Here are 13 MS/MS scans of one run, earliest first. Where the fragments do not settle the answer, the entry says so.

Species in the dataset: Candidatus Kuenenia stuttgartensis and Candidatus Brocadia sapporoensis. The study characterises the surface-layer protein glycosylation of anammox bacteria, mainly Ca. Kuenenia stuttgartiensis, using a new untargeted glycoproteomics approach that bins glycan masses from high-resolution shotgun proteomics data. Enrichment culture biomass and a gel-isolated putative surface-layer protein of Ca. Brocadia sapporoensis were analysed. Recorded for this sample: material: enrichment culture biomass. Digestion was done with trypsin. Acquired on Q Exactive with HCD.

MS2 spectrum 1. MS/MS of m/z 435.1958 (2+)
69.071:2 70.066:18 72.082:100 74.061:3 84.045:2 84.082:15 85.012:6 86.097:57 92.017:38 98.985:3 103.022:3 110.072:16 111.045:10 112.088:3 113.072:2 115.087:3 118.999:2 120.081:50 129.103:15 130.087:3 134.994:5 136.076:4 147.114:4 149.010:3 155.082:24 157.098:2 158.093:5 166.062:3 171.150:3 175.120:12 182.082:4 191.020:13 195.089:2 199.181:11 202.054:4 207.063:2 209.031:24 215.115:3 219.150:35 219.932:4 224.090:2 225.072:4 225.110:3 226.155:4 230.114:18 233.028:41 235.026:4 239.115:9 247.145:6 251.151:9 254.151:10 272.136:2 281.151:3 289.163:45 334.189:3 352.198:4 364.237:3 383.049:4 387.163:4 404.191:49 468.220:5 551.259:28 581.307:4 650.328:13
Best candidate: no peptide assigned

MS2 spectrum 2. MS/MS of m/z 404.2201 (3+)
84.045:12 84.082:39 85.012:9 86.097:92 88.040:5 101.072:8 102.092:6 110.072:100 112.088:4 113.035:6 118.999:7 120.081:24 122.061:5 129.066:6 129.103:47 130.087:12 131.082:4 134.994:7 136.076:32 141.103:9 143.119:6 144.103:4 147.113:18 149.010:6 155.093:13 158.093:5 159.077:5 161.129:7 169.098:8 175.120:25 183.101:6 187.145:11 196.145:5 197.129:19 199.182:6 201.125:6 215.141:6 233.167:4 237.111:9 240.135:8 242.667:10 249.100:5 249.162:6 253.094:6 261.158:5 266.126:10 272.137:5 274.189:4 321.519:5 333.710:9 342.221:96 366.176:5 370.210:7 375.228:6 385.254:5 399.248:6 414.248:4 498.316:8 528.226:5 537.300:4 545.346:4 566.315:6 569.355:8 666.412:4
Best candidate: no reliable match

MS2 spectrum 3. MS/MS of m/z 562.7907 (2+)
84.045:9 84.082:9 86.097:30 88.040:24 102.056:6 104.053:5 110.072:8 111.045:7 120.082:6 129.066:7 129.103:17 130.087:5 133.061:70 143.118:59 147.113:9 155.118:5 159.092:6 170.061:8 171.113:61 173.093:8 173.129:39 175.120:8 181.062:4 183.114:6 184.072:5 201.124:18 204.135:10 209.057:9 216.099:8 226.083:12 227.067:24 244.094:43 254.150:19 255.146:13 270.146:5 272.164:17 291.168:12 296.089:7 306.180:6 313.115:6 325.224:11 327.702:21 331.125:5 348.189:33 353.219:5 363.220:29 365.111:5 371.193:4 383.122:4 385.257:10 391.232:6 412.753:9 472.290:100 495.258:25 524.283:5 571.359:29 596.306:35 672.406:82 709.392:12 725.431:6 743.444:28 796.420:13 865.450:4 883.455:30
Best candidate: none found
Some peaks fit a peptide that may have been co-isolated: DQSSITFGSGK [z=2] - 147.113 y1; 204.135 y2; 244.094 b2; 291.168 y3; 331.125 b3; 348.189 y4; 495.258 y5; 596.306 y6; 709.392 y7; 796.420 y8; 883.455 y9

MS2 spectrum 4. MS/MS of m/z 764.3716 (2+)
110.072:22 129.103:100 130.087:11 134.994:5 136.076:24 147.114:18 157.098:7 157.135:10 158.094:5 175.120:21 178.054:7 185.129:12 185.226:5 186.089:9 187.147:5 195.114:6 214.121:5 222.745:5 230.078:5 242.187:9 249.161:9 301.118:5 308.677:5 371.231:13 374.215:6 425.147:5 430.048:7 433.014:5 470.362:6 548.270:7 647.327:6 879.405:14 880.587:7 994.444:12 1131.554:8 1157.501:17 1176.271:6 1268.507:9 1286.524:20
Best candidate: LKEYDTMVMQNR
Assignment confidence: 0.95
Modifications: none
Elemental formula: C64H106N18O21S2
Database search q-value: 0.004
Labelled peaks: 136.076 Y immonium; 158.094 y1-NH3; 175.120 y1; 242.187 b2; 371.231 b3; 548.270 y4; 647.327 y5; 879.405 y7; 994.444 y8; 1157.501 y9

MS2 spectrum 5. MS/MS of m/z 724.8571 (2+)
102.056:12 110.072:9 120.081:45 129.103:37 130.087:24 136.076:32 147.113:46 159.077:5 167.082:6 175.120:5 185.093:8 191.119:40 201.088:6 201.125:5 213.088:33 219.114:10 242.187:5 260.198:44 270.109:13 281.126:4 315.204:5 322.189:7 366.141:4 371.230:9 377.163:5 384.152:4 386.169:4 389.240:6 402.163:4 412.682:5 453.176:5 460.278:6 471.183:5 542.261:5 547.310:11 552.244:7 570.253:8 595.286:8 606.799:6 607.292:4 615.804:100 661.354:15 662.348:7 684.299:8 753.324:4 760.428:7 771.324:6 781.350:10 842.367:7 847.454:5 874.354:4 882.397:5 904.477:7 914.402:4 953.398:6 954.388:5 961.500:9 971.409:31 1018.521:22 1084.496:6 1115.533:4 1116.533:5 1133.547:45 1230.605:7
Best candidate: DINPASPEYTVSR
Assignment confidence: 0.30
Close rivals: anything else - 0.70
Labelled peaks: 102.056 E immonium; 136.076 Y immonium; 175.120 y1; 201.125 a2

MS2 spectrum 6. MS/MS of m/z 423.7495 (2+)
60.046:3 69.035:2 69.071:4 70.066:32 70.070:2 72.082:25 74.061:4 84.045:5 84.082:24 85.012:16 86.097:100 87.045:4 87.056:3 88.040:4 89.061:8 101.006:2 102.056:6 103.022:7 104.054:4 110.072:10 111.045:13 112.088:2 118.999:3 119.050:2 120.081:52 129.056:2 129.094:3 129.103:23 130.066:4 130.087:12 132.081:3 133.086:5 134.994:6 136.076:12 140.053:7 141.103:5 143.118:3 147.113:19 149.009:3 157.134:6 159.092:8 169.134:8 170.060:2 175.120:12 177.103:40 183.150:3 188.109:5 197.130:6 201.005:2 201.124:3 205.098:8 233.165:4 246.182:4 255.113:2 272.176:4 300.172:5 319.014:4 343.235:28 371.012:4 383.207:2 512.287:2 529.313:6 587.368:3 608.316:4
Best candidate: GFIWPVK
Assignment confidence: 0.70
Close rivals: anything else - 0.30
Labelled peaks: 70.066 P immonium; 72.082 V immonium; 84.082 K-NH3 immonium; 86.097 L/I immonium; 120.081 F immonium; 129.103 y1-H2O; 130.087 y1-NH3; 147.113 y1; 159.092 W immonium; 169.134 internal-PV-CO; 177.103 a2; 197.130 internal-PV; 205.098 b2; 246.182 y2; 300.172 b3-H2O; 343.235 y3; 383.207 internal-WPV; 512.287 y4-NH3; 529.313 y4

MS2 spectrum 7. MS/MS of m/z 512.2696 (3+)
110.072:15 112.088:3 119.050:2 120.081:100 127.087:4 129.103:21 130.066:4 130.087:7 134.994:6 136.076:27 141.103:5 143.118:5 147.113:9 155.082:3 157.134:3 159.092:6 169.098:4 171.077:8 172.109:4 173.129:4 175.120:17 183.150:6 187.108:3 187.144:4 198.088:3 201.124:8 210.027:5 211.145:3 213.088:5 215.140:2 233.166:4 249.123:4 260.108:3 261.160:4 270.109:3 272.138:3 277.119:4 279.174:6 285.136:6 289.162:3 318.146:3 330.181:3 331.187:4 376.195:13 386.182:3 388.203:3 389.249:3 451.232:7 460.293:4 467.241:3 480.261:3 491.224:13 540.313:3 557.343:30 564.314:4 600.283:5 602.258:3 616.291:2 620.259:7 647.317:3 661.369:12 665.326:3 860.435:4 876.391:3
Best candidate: no confident match
Some peaks fit a peptide that may have been co-isolated: KMQPDFEPIFER [z=3] - 175.120 y1; 388.203 b3; 451.232 y3; 564.314 y4; 600.283 b5; 661.369 y5; 876.391 b7

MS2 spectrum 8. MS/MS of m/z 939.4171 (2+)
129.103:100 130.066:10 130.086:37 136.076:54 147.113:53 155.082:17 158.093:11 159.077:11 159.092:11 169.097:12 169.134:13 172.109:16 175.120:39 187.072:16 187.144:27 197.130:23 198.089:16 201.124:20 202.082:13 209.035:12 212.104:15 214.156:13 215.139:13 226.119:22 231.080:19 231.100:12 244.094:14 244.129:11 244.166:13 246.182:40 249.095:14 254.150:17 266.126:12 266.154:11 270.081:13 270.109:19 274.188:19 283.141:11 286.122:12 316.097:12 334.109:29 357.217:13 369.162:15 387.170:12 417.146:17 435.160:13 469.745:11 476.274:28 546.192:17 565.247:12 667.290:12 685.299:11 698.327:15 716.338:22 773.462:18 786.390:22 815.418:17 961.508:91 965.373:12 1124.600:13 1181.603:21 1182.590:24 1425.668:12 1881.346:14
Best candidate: none found

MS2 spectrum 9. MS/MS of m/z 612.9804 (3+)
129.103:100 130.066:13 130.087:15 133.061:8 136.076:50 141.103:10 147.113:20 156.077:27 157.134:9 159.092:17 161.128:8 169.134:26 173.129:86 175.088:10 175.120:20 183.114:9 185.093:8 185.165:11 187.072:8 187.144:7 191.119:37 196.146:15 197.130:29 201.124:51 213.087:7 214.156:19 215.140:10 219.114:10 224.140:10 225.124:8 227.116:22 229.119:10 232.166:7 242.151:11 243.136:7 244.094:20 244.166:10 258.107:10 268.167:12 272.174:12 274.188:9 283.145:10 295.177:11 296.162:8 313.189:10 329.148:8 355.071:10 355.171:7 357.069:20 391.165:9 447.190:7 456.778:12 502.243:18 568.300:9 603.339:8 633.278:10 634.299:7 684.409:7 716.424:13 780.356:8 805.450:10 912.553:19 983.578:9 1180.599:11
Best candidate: AFFYKPDYPEGYIVK
Assignment confidence: 0.60
Close rivals: anything else - 0.40
Labelled peaks: 129.103 y1-H2O; 130.087 y1-NH3; 136.076 Y immonium; 147.113 y1; 191.119 a2; 219.114 b2; 805.450 y7; 1180.599 y10

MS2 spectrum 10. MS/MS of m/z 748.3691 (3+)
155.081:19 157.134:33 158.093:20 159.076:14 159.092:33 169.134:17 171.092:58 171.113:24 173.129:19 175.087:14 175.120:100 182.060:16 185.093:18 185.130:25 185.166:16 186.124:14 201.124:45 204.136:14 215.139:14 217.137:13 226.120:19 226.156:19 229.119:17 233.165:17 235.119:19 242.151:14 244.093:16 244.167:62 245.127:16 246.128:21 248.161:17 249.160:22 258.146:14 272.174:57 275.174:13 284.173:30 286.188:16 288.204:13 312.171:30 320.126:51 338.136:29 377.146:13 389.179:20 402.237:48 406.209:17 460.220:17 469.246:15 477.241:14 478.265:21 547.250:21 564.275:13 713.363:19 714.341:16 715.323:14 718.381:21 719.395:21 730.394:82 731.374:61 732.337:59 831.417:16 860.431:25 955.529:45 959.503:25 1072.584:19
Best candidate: SSYLMGGVDNFIVKPNDMQK
Assignment confidence: 0.90
Modifications: none
Elemental formula: C98H155N25O31S2
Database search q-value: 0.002
Labelled peaks: 258.146 y2-NH3; 275.174 y2; 320.126 b3-H2O; 338.136 b3; 406.209 y3; 732.337 y6; 831.417 y15²⁺; 860.431 y7; 959.503 y8; 1072.584 y9

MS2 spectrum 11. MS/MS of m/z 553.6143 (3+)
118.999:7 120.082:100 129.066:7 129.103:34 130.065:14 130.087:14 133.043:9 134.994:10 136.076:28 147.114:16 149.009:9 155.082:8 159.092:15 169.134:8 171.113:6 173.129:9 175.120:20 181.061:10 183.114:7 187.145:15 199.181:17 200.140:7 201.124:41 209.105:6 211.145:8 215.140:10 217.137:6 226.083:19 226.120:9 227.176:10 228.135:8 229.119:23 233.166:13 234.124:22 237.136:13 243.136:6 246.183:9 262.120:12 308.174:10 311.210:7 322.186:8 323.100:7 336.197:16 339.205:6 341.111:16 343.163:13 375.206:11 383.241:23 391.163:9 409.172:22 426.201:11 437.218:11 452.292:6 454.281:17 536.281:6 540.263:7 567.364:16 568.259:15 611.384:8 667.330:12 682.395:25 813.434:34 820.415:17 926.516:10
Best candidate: ENDINFLMDIAHVK
Assignment confidence: 0.99
Modifications: none
Elemental formula: C73H115N19O23S
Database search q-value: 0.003
Labelled peaks: 120.082 F immonium; 129.103 y1-H2O; 130.087 y1-NH3; 147.114 y1; 226.083 b2-H2O; 246.183 y2; 308.174 internal-AHV; 341.111 b3-H2O; 343.163 internal-NDI; 375.206 internal-INF; 383.241 y3; 437.218 internal-DIAH; 454.281 y4; 567.364 y5; 682.395 y6; 813.434 y7; 926.516 y8

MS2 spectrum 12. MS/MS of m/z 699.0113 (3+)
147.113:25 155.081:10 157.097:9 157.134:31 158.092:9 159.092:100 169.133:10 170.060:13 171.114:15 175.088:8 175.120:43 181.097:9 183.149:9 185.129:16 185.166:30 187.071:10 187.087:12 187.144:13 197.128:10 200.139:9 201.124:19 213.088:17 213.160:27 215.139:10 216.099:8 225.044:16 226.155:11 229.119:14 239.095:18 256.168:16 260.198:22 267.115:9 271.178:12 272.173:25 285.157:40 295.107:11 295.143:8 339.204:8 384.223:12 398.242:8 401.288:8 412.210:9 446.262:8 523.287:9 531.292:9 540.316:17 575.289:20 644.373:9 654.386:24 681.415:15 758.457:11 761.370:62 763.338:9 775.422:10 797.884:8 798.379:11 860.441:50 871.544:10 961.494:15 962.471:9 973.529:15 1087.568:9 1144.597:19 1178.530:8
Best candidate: VLMYAPDSAWGETDIADLK
Assignment confidence: 0.75
Close rivals: anything else - 0.25
Labelled peaks: 147.113 y1; 159.092 W immonium; 185.166 a2; 213.160 b2; 260.198 y2; 446.262 y4; 775.422 y7; 961.494 y9

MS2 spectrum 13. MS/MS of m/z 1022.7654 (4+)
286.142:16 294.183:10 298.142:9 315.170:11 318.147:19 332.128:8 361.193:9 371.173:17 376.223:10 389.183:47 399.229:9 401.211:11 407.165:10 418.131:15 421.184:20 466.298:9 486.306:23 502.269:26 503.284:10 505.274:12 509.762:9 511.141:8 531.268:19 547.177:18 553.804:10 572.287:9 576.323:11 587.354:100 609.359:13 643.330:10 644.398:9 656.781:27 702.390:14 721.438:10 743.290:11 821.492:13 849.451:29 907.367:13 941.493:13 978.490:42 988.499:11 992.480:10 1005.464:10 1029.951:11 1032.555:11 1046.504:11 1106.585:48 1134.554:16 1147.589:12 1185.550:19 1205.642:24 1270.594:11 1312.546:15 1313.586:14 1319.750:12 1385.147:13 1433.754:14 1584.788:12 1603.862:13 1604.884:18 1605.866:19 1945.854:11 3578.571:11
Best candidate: no confident match